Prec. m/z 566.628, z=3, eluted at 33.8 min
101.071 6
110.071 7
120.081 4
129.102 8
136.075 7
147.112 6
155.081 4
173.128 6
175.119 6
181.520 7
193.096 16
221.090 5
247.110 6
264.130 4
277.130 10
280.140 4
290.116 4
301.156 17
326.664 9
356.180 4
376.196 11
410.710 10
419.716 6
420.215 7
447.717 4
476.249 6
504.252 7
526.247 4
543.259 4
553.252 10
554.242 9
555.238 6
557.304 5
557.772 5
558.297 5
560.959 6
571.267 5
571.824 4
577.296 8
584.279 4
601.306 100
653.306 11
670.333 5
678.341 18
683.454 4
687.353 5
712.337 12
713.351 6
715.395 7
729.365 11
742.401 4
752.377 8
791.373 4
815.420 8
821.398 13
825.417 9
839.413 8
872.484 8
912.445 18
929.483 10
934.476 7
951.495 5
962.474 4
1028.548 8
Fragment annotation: a1 (101.071), imm H (110.071), imm Y (136.075), y1 (175.119), b5-18^2 (277.130), AAH internal (280.140), y5^2 (301.156), b6-18^2 (326.664), y6-18^2 (356.180), y3 (376.196), b8-18^2 (419.716), y4 (504.252), b5-18 (553.252), b5-17 (554.242), p-17^3 (560.959), b5 (571.267), y5-17 (584.279), y5 (601.306), b6-17 (653.306), b6 (670.333), y6-17 (712.337), y6 (729.365), b7-17 (752.377), y7-17 (825.417), b8-17 (839.413), y8-17 (912.445), y8 (929.483), b9-18 (951.495), y9 (1028.548)
Rank 1: QYAAHVVSLQPQNSR (confidence 0.99)
Elemental formula: C73H116N24O23
Cleavages seen: 8 of 14
Protein match: ER membrane protein complex subunit 2 (TGME49_267840, S8F224)
Neutral mass: 1696.862 Da

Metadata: The sample comes from Toxoplasma gondii ME49. Conditions of this sample: strain: ME49; extract: in-gel tryptic digest. Proteins were digested with trypsin. The spectra were recorded on Orbitrap Eclipse.